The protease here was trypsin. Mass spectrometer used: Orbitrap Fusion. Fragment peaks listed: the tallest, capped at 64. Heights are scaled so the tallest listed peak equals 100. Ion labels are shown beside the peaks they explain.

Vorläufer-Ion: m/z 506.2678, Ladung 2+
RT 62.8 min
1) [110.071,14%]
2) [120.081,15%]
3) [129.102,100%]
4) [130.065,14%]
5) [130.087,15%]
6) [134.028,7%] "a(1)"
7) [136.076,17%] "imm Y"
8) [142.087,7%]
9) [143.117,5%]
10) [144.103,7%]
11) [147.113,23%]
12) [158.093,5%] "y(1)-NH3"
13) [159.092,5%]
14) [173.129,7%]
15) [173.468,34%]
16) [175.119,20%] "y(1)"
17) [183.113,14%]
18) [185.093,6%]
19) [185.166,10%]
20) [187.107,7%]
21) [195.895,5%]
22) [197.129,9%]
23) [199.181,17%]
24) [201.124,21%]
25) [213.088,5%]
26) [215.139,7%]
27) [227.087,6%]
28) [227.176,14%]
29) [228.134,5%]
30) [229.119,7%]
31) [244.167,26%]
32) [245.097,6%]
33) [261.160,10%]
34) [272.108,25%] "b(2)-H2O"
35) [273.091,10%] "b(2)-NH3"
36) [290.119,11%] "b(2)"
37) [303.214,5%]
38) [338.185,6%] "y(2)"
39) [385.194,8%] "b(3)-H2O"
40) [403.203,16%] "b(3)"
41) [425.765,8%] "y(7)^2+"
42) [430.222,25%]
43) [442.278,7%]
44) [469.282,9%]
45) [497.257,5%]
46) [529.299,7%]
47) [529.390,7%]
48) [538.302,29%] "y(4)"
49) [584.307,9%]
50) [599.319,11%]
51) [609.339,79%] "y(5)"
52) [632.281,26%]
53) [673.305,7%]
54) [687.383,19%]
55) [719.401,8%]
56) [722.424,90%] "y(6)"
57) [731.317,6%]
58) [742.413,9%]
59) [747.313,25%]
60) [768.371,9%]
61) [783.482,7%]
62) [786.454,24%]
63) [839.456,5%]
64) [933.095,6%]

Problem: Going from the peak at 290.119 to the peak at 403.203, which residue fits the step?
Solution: The residue mass of leucine or isoleucine (L/I) is 113.084, which matches the gap of 113.084.

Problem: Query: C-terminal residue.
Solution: Residue: arginine (R).

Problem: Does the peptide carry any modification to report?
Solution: Yes. Reportable: carboxymethylation on C1.

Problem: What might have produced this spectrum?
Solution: C[+58.0055]KLASLYR (secure)

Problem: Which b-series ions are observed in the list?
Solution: b2 and b3.

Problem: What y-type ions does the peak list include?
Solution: y1, y2, y4, y5, y6 and y7.

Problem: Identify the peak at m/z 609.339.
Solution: The m/z 609.339 peak is y(5), meaning the last 5 residues (ASLYR), charge 1+.

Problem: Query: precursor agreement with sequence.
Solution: Theory gives m/z 506.2682; the error is then -0.8 ppm.